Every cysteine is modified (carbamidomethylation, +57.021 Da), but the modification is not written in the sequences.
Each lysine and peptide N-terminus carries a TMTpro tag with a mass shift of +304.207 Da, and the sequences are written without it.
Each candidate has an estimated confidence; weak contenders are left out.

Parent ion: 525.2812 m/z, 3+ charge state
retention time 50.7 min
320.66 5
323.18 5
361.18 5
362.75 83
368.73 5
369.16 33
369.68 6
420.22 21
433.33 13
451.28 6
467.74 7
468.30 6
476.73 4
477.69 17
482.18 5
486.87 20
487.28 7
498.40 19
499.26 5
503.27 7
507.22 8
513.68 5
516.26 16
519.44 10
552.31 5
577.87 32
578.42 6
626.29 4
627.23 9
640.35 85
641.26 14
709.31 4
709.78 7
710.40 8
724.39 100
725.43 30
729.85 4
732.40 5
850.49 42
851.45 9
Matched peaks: 361.18 y3 +SVR; 498.40 y4 +H; 627.23 y5 +E; 724.39 y6 +P; 362.75 y6 2+; 467.74 y8 2+ +PL; 577.87 y10 2+ +YG; 420.22 b1 +D; 640.35 b3 +YG; 369.16 b4 2+ +P; 850.49 b5 +L; 519.44 p-H2O 3+; 499.26 y4 iso1; 641.26 b3 iso1; 725.43 y6 iso1; 851.45 b5 iso1
Plausible peptides:
1. DYGPLPEHSVR, 0.99
Mods: only the fixed ones | Precursor mass error: -0.2 ppm | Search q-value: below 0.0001 | Source protein: Putative serine/threonine protein kinase (KY5_3665, A0A291QB31) | Neutral mass: 1572.822 Da

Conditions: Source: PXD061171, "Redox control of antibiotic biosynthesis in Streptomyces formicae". Species of origin: Streptomyces formicae. Sample conditions: material: whole-cell biomass; medium: SFM agar; time: 5 days growth. Protein digestion was performed with trypsin. MS2 spectra: CID, acquired on Orbitrap Eclipse. MS2 resolution: low (0.5 m/z tolerance).